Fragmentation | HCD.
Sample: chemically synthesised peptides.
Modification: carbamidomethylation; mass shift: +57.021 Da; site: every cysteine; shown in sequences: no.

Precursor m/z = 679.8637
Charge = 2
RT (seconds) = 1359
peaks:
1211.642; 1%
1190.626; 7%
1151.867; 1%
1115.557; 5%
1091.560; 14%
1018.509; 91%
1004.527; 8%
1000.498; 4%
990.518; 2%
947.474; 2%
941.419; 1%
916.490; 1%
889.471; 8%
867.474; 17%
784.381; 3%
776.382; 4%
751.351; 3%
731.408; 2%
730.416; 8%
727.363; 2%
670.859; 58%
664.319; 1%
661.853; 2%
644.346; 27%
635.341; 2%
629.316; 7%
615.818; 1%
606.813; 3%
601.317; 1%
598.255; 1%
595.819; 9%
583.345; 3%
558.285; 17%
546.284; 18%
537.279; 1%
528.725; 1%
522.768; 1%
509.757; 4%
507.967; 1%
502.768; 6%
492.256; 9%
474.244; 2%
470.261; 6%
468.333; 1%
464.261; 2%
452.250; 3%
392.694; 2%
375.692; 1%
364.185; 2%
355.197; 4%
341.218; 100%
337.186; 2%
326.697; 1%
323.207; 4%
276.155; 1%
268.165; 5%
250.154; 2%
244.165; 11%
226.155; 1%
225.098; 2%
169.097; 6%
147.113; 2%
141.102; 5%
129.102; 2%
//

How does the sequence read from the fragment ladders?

The precursor's neutral mass is 1357.713 Da, given m/z 679.8637 and charge 2+.

y ladder as read from the C-terminus, with water plus a proton (19.018) as the base:
y1 147.113: +128.095 = K
y2 244.165: +97.052 = P
y3 341.218: +97.053 = P
y4 470.261: +129.043 = E
y5 583.345: +113.084 = L/I
y6 730.416: +147.071 = F
y7 867.474: +137.058 = H
y8 1004.527: +137.053 = H
y9 1091.560: +87.033 = S
y10 1190.626: +99.066 = V
What is left from the last y ion to MH+: 168.09 = possibly A + P (order not shown)

The b series goes from the N-terminus, and its starting value is a proton (1.007):
b2 169.097: +168.090 = possibly A + P (order not shown)
b3 268.165: +99.068 = V
b4 355.197: +87.032 = S
b5 492.256: +137.059 = H
b6 629.316: +137.060 = H
b7 776.382: +147.066 = F
b8 889.471: +113.089 = L/I
b9 1018.509: +129.038 = E
b10 1115.557: +97.048 = P
Gap between the last b ion and the whole peptide (MH+, less water): 225.15 = possibly K + P (order not shown)

Result: [168.090]VSHHFLEPPK, incomplete where a mass is shown. L stands for leucine or isoleucine, which have the same mass.

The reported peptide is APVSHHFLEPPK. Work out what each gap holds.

168.090 Da is AP, whose residues add up to 168.090.
Calculated mass 1357.714 Da; observed 1357.713 Da.

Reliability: 99%
Assignments: {"y1": 147.113, "y2": 244.165, "y3": 341.218, "y4": 470.261, "y5": 583.345, "y6": 730.416, "y7": 867.474, "y8": 1004.527, "y8++": 502.768, "y9": 1091.560, "y9++": 546.284, "y10": 1190.626, "y10++": 595.819, "y11++": 644.346, "b2": 169.097, "b3": 268.165, "b4": 355.197, "b5": 492.256, "b6": 629.316, "b7": 776.382, "b8": 889.471, "b9": 1018.509, "b9++": 509.757, "b10": 1115.557, "b10++": 558.285, "b11++": 606.813, "y1-H2O": 129.102, "y2-H2O": 226.155, "y3-H2O": 323.207, "y4-H2O": 452.250, "y9-H2O++": 537.279, "y11-H2O++": 635.341, "b3-H2O": 250.154, "b4-H2O": 337.186, "b5-H2O": 474.244, "b9-H2O": 1000.498, "a2": 141.102, "a5": 464.261, "a6": 601.317, "a9": 990.518, "prec-H2O++": 670.859, "internal SH": 225.098}